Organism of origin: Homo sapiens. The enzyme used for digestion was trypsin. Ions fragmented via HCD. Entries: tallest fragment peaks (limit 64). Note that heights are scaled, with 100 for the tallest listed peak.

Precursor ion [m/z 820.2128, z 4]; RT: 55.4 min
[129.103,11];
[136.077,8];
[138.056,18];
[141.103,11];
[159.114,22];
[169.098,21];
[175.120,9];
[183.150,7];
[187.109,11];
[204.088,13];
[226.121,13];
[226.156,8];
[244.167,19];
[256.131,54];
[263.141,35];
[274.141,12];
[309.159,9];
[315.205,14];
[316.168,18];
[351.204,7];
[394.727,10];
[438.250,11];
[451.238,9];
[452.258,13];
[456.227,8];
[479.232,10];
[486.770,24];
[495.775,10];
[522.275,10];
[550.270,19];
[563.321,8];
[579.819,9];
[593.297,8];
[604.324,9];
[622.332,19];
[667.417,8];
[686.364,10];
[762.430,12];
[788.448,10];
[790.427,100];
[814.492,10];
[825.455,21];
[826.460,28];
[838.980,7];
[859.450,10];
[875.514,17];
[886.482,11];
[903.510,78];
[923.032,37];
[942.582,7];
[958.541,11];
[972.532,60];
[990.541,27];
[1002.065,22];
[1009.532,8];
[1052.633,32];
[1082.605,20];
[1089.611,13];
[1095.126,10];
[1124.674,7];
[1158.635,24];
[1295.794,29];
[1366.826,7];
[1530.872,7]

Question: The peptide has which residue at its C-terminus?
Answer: Lysine (K)

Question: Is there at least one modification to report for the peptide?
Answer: Yes, the peptide carries acetylation on the N-terminus.

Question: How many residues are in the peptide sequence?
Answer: It contains 32 residues.

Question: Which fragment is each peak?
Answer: 244.167 y2, 315.205 y3, 667.417 y7, 814.492 y8, 942.582 y9, 1295.794 y12, 1366.826 y13, 838.980 y15²⁺, 923.032 y17²⁺, 958.541 y18²⁺, 1002.065 y19²⁺, 1095.126 y21²⁺, 438.250 b4, 622.332 b6, 790.427 b8, 903.510 b9, 452.258 b9²⁺, 990.541 b10, 495.775 b10²⁺, 1089.611 b11, 129.103 y1-H2O, 226.156 y2-H2O, 604.324 b6-H2O, 886.482 b9-NH3, 972.532 b10-H2O, 486.770 b10-H2O²⁺, 1158.635 b12-H2O, 579.819 b12-H2O²⁺, 762.430 a8, 875.514 a9, 141.103 int(AP-CO), 159.114 int(SV-CO), 169.098 int(AP), 187.109 int(SV), 226.121 int(PQ), 256.131 int(SPA), 274.141 int(SVS), 316.168 int(PAF), 479.232 int(PAFY), 550.270 int(PAFYA), 136.077 imm Y

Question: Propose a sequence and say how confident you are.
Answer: [+42.0106]-AAPRPSPAISVSVSAPAFYAPQKKFGPVVAPK, probability 0.99

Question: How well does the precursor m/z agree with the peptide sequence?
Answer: The theoretical value, m/z 820.2079, yields a relative error of +6.0 ppm.